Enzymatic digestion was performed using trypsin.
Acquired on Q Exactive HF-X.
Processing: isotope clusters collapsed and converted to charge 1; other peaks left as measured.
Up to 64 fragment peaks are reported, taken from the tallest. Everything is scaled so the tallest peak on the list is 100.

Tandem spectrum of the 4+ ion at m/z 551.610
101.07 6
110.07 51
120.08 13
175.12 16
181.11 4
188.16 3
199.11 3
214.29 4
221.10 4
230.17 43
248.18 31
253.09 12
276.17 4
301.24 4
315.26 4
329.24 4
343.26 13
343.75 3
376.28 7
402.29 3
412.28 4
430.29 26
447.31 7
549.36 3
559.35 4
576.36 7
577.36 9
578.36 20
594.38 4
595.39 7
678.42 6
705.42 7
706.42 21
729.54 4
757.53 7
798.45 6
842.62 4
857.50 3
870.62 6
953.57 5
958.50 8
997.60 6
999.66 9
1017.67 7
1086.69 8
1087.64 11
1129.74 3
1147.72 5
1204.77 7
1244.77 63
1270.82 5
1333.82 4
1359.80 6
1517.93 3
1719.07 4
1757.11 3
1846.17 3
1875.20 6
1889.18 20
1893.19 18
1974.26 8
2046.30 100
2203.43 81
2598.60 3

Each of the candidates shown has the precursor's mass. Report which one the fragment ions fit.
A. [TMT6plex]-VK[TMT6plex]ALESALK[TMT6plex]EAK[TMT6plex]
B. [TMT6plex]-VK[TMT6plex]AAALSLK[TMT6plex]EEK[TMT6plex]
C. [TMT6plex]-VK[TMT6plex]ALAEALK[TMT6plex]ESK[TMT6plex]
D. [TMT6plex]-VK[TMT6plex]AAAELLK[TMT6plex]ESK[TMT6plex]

Answer: A, [TMT6plex]-VK[TMT6plex]ALESALK[TMT6plex]EAK[TMT6plex]. Matched fragment ions of the b and y series: 15 for A, 6 for B, 8 for C and 6 for D.

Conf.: high, 99%
Identified fragments:
mz,ion
376.28,y1+
447.31,y2+
576.36,y3+
1204.77,y7+
1333.82,y8+
1517.93,y10+
1875.20,y11+
329.24,b1+
343.75,b2++
757.53,b3+
870.62,b4+
999.66,b5+
1086.69,b6+
1270.82,b8+
1757.11,b10+
430.29,y2-NH3+
301.24,a1+
729.54,a3+
842.62,a4+
2203.43,prec+
230.17,cleaved tag